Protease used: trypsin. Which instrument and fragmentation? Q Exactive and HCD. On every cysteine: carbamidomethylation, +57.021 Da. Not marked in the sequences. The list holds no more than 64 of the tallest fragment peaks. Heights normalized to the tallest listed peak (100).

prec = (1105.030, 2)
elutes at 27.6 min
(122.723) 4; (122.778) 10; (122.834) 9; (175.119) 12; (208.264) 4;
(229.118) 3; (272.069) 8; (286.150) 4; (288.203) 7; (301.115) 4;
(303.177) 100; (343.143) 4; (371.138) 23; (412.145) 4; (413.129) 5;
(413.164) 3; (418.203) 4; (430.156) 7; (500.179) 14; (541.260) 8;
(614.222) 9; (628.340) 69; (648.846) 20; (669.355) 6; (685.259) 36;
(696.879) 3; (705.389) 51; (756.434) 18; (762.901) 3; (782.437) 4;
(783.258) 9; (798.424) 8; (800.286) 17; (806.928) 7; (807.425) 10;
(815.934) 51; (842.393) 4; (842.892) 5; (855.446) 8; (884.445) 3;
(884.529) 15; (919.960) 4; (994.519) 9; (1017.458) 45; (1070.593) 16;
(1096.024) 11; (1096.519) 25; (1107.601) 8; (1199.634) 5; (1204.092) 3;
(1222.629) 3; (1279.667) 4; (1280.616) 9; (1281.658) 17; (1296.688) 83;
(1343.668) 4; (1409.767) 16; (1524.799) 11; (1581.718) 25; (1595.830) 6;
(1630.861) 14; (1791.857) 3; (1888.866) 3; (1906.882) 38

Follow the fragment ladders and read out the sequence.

Neutral mass 2208.045 Da (precursor m/z 1105.030, 2+).

In the y series, reading runs from the C-terminus and begins at water plus a proton (19.018):
y1 175.119: +156.101 = R
y2 303.177: +128.058 = Q
y3 418.203: +115.026 = D
y5 628.340: +210.137 = a gap that could be L/I + P
y6 756.434: +128.094 = K
y7 884.529: +128.095 = K
y? 1070.593: +186.064 = a gap that could be W, or A + D, or E + G
y? 1199.634: +129.041 = E
y? 1296.688: +97.054 = P
y? 1409.767: +113.079 = L/I
y? 1524.799: +115.032 = D
y? 1595.830: +71.031 = A
Final y -> MH+: 613.22 = a stretch that the mass alone does not identify

b series, read from the N-terminus, starting from a proton (1.007):
b? 272.069: +271.062 = a stretch that the mass alone does not identify
b? 371.138: +99.069 = V
b? 500.179: +129.041 = E
b? 614.222: +114.043 = N
b? 685.259: +71.037 = A
b? 800.286: +115.027 = D
b? 1581.718: +781.432 = a stretch that the mass alone does not identify
b? 1791.857: +210.139 = a gap that could be L/I + P
b? 1906.882: +115.025 = D
Spacing between the final b ion and MH+ minus water: 284.16 = a gap that could be Q + R

What the steps support is {271.062}VENADLPE{186.064}KK{210.139}DQR; they leave the rest open. L = Leu or Ile.

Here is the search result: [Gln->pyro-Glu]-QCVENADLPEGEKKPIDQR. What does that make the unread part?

[Gln->pyro-Glu]-QC[Carbamidomethyl] weighs 271.063, for the gap of 271.062.
GE weighs 186.064, for the gap of 186.064.
PI weighs 210.137, for the gap of 210.139.
Whole peptide: calculated 2208.048 Da, measured 2208.045.

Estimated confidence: 0.99
Fragment assignments: y2 (303.177), y11 (1296.688), y5 (628.340), y12(2+) (705.389), b17 (1906.882), b6 (685.259), b14 (1581.718), precursor-NH3(2+) (1096.519), b3 (371.138), y11(2+) (648.846), y6 (756.434), b7 (800.286), y9 (1070.593), y12 (1409.767), y7 (884.529), b4 (500.179), y1 (175.119), precursor-H2O(2+) (1096.024), y13 (1524.799), b5 (614.222), b7-NH3 (783.258), y14(2+) (798.424), internal-PEGEK (541.260), b2 (272.069), y15(2+) (855.446), internal-ENAD (430.156), internal-PEGEKK (669.355), y14 (1595.830), y10 (1199.634), y16(2+) (919.960), y11-NH3 (1279.667), a3 (343.143), internal-NAD (301.115), y3 (418.203), y2-NH3 (286.150), internal-VE (229.118), y13(2+) (762.901), b17-H2O (1888.866), b16 (1791.857), y12-NH3(2+) (696.879), internal-PEGE (413.164)